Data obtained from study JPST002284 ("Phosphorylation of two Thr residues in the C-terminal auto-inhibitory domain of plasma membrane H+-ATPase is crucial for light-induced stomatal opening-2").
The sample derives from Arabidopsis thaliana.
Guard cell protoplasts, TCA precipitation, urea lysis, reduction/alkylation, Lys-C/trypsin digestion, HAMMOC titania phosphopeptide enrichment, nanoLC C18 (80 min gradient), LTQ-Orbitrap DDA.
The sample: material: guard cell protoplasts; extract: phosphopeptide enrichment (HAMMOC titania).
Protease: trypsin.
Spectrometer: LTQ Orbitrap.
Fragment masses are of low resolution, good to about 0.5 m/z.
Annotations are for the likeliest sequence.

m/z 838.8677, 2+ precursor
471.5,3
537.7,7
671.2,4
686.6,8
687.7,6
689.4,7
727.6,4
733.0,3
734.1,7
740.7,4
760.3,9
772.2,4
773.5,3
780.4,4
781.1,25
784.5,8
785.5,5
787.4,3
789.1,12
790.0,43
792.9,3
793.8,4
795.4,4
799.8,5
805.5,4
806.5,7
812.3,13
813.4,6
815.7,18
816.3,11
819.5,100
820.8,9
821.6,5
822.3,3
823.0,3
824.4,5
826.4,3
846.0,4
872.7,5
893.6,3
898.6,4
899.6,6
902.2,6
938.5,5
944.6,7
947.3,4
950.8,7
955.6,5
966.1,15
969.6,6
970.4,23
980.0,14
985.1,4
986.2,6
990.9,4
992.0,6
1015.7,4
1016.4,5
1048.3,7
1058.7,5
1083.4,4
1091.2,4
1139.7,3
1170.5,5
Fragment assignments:
  471.5 y5-H3PO4
  686.6 y7-H3PO4 or y14²⁺
  689.4 b8-H2O
  760.3 b9-H2O
  784.5 y7
  785.5 y7 M+1
  790.0 p-H3PO4²⁺
  970.4 y9
  1170.5 y11
Plausible peptides:
1) GFTGGSSIADSQLS(+79.97)GGR [75%]
2) GFTGGSSIADS(+79.97)QLSGGR [20%]
The fragments leave the site open.
Neutral mass: 1675.721 Da